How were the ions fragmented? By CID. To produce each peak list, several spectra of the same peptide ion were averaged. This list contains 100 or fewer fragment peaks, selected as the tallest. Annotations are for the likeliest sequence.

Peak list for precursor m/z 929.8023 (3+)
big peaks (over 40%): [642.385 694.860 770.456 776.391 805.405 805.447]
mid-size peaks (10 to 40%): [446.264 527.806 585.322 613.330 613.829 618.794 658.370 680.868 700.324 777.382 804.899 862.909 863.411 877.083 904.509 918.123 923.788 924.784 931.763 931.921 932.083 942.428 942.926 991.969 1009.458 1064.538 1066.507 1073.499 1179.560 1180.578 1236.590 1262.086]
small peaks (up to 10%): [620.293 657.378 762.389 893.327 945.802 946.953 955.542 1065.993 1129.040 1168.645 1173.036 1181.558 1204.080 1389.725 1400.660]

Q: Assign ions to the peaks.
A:
446.264: y4
642.385: y6 +PV
805.447: y7 +Y
904.509: y8 +V
1064.538: y9 +C(cam)
1179.560: y10 +N(deam)
1236.590: y11 +G
618.794: y11++
700.324: y12++ +Y
1009.458: y18++
1065.993: y19++ +L
657.378: b6
770.456: b7 +L
1168.645: b11
613.330: b12++ +G
694.860: b13++ +Y
776.391: b14++ +Y
804.899: b15++ +G
942.428: b17++ +N(deam)C(cam)
991.969: b18++ +V
1073.499: b19++ +Y
1204.080: y22-NH3++
923.788: parent-H2O+++
613.829: b12++ M+1
942.926: b17++ M+1
1066.507: y19++ M+1
1180.578: y10 M+1

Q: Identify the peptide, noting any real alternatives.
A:
1) HLLHGVLPSVDGYYGN(deam)C(cam)VYPVGITR: near certain